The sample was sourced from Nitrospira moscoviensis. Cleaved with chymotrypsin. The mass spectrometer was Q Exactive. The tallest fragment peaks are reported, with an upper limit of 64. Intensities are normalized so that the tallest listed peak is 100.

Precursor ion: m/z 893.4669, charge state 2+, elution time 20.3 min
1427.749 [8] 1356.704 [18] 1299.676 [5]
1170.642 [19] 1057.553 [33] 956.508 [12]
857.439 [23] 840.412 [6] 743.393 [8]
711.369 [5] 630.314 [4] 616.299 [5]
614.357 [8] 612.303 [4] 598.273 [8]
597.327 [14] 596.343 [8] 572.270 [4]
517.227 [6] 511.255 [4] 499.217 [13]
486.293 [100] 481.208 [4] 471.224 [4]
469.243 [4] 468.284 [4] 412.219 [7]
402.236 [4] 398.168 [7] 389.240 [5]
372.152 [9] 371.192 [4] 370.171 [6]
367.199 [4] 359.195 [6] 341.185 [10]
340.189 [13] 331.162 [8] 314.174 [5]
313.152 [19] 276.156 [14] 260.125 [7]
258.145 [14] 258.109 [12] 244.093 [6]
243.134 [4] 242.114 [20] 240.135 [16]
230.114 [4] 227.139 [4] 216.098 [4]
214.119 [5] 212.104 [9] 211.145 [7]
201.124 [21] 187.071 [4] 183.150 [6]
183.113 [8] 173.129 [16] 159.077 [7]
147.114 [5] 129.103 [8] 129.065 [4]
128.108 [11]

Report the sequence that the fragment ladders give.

Taking the precursor at m/z 893.4669 with its charge of 2+, we get a neutral mass of 1784.919 Da.

y ladder, starting at 19.018 for water plus a proton, read from the C-terminus:
y1 147.114: +128.096 = K
y2 276.156: +129.042 = E
y3 389.240: +113.084 = L/I
y4 486.293: +97.053 = P
y5 614.357: +128.064 = Q
y6 743.393: +129.036 = E
y7 857.439: +114.046 = N
y8 956.508: +99.069 = V
y9 1057.553: +101.045 = T
y10 1170.642: +113.089 = L/I
y11 1299.676: +129.034 = E
y12 1356.704: +57.028 = G
y13 1427.749: +71.045 = A
Remainder from the last y ion to MH+: 358.18 = a gap (residues unknown)

b ladder, read from the N-terminal end, beginning with a proton (1.007):
b2 201.124: +200.117 = a mass that would fit L/I + S, or T + V
b3 258.145: +57.021 = G
b4 359.195: +101.050 = T
b? 616.299: +257.104 = a mass that would fit A + W, or E + Q

What the steps support is [200.117 Da]GTAGELTVNEQPLEK; they leave the rest open. Mass does not tell L from I, so L stands for either.

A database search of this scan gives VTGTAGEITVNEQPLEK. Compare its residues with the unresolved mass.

VT weighs 200.116, for the gap of 200.117.
The whole peptide comes to 1784.916 Da, against 1784.919 measured.

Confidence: 99%
What each peak is:
* 147.114 = y1
* 276.156 = y2
* 389.240 = y3
* 486.293 = y4
* 614.357 = y5
* 743.393 = y6
* 857.439 = y7
* 956.508 = y8
* 1057.553 = y9
* 1170.642 = y10
* 1299.676 = y11
* 1356.704 = y12
* 1427.749 = y13
* 201.124 = b2
* 258.145 = b3
* 359.195 = b4
* 616.299 = b7
* 129.103 = y1-H2O
* 468.284 = y4-H2O
* 596.343 = y5-H2O
* 597.327 = y5-NH3
* 840.412 = y7-NH3
* 183.113 = b2-H2O
* 240.135 = b3-H2O
* 341.185 = b4-H2O
* 412.219 = b5-H2O
* 469.243 = b6-H2O
* 711.369 = b8-H2O
* 173.129 = a2
* 129.065 = int(AG)
* 159.077 = int(TG)
* 183.150 = int(PL-CO)
* 187.071 = int(GE)
* 211.145 = int(PL)
* 212.104 = int(GTA-H2O)
* 214.119 = int(VN)
* 216.098 = int(NE-CO)
* 230.114 = int(GTA)
* 242.114 = int(TGT-H2O)
* 243.134 = int(EI)
* 244.093 = int(NE)
* 258.109 = int(EQ)
* 260.125 = int(TGT)
* 331.162 = int(TGTA)
* 340.189 = int(PLE)
* 371.192 = int(AGEI)
* 372.152 = int(NEQ)
* 471.224 = int(VNEQ)